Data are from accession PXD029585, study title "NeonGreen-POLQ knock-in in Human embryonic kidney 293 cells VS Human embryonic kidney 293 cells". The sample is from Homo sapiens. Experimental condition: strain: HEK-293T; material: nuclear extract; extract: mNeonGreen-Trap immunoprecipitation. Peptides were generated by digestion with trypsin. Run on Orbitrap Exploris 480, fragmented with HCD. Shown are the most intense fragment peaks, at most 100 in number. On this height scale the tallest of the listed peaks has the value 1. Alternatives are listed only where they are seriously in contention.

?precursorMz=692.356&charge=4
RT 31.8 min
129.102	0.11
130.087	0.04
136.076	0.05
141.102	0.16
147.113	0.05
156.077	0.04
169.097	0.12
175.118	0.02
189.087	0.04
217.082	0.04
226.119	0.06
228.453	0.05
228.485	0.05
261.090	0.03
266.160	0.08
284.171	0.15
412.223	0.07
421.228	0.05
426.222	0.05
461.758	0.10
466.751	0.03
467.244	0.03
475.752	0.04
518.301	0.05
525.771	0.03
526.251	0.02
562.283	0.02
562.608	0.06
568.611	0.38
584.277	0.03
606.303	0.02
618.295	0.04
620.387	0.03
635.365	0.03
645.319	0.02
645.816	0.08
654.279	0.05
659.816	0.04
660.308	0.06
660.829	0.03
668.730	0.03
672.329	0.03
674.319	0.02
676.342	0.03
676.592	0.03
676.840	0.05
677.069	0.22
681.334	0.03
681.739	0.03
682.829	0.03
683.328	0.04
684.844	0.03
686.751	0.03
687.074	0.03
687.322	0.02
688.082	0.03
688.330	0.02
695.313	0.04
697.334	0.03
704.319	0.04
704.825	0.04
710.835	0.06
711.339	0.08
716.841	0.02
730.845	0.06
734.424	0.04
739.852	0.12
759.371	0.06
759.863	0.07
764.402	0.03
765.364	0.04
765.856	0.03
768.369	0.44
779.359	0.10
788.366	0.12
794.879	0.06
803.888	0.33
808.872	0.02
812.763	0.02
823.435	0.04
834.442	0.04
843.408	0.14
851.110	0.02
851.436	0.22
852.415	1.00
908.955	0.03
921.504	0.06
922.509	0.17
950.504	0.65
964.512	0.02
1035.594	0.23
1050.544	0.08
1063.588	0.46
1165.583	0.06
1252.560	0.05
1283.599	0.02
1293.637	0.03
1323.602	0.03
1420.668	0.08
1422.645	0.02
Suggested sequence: SENPRGPLVLPAGGGAQDESGSRIHHK
How sure: 99%
Modifications: none; Molecular formula: C116H188N40O39; Calculated monoisotopic mass: 2765.3957 Da; Explained intensity: 71%; Bonds covered: 18 of 26; Source protein: PWWP domain-containing DNA repair factor 3A (PWWP3A, Q2TAK8); Residues: 183-209; Species: Homo sapiens; Measured neutral mass: 2765.395 Da
Peak identities:
147.113: y1
284.171: y2
421.228: y3
921.504: y8
1050.544: y9
525.771: y9 2+
1165.583: y10
1293.637: y11
682.829: y12 2+
711.339: y13 2+
739.852: y14 2+
768.369: y15 2+
803.888: y16 2+
852.415: y17 2+
568.611: y17 3+
908.955: y18 2+
606.303: y18 3+
812.763: y24 3+
217.082: b2
584.277: b5
851.436: b8
426.222: b8 2+
950.504: b9
475.752: b9 2+
1063.588: b10
129.102: y1-H2O
130.087: y1-NH3
266.160: y2-H2O
674.319: y12-NH3 2+
730.845: y14-H2O 2+
759.371: y15-H2O 2+
759.863: y15-NH3 2+
794.879: y16-H2O 2+
843.408: y17-H2O 2+
466.751: b9-H2O 2+
467.244: b9-NH3 2+
189.087: a2
922.509: a9
1035.594: a10
141.102: PA-CO internal
169.097: PA internal
226.119: PAG internal
620.387: PRGPLV internal
683.328: y12 2+ isotope